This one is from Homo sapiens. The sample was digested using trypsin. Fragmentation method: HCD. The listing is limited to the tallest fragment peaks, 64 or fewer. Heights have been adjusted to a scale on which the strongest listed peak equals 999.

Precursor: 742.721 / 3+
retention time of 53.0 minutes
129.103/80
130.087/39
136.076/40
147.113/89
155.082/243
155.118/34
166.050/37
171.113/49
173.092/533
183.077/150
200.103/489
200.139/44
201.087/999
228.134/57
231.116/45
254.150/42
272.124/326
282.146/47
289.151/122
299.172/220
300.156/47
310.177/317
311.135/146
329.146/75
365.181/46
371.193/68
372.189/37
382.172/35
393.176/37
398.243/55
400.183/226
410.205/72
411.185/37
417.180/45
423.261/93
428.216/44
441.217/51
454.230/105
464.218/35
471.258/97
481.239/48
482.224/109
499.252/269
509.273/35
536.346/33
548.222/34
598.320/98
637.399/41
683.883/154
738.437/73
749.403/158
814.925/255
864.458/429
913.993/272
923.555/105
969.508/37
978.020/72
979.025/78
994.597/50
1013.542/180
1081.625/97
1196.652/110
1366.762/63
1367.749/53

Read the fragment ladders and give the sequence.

In neutral form, the 3+ precursor at m/z 742.721 has a mass of 2225.141 Da.

Reading the y ions from the C-terminus, with water plus a proton (19.018) as the start:
y1 147.113: +128.095 = K
y2 310.177: +163.064 = Y
y3 423.261: +113.084 = L/I
y4 536.346: +113.085 = L/I
y5 637.399: +101.053 = T
y6 738.437: +101.038 = T
y8 923.555: +185.118 = a gap, perhaps G + K
y9 994.597: +71.042 = A
y10 1081.625: +87.028 = S
y11 1196.652: +115.027 = D
y13 1366.762: +170.110 = a gap, perhaps A + V, or G + L/I
MH+ minus the last y ion: 859.39 = an open gap

From the N-terminus, the b series, with one proton (1.007) as its origin:
b2 201.087: +200.080 = a gap, perhaps A + E
b3 272.124: +71.037 = A
b4 400.183: +128.059 = Q
b5 499.252: +99.069 = V
b6 598.320: +99.068 = V

The complement of y 1366.762 lies 262.07 from b 598.320: a gap, perhaps D + M(+15.99), or M + M

Putting the steps together: [200.080]AQVV[262.07][170.110]DSA[185.118]TTLLYK. This is not a full sequence. Mass does not tell L from I, so L stands for either.

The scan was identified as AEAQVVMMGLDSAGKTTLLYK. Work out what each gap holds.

The gap of 200.080 is AE, calculated 200.080.
The gap of 262.07 is MM, calculated 262.081.
The gap of 170.110 is GL, calculated 170.106.
The gap of 185.118 is GK, calculated 185.116.
Peptide mass: 2225.144 Da (calculated).

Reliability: firm
Fragment assignments:
- y(1)-H2O, 129.10
- y(1)-NH3, 130.09
- imm. Y, 136.08
- y(1), 147.11
- internal GL, 171.11
- a(2), 173.09
- b(2)-H2O, 183.08
- internal AQ, 200.10
- internal QV-CO, 200.14
- b(2), 201.09
- internal QV, 228.13
- internal VM, 231.12
- b(3), 272.12
- internal AQV, 299.17
- y(2), 310.18
- internal EAQ-H2O, 311.14
- internal EAQ, 329.15
- a(4), 372.19
- b(4)-H2O, 382.17
- internal AQVV, 398.24
- b(4), 400.18
- internal MGLD, 417.18
- y(3), 423.26
- internal EAQV, 428.22
- a(5), 471.26
- b(5)-H2O, 481.24
- b(5)-NH3, 482.22
- b(5), 499.25
- y(4), 536.35
- b(6), 598.32
- y(5), 637.40
- y(13) 2+, 683.88
- y(6), 738.44
- y(14) 2+, 749.40
- y(15) 2+, 814.93
- y(16) 2+, 864.46
- y(17) 2+, 913.99
- y(8), 923.56
- y(18)-NH3 2+, 969.51
- y(18) 2+, 978.02
- y(9), 994.60
- y(19) 2+, 1013.54
- y(10), 1081.63
- y(11), 1196.65
- y(13), 1366.76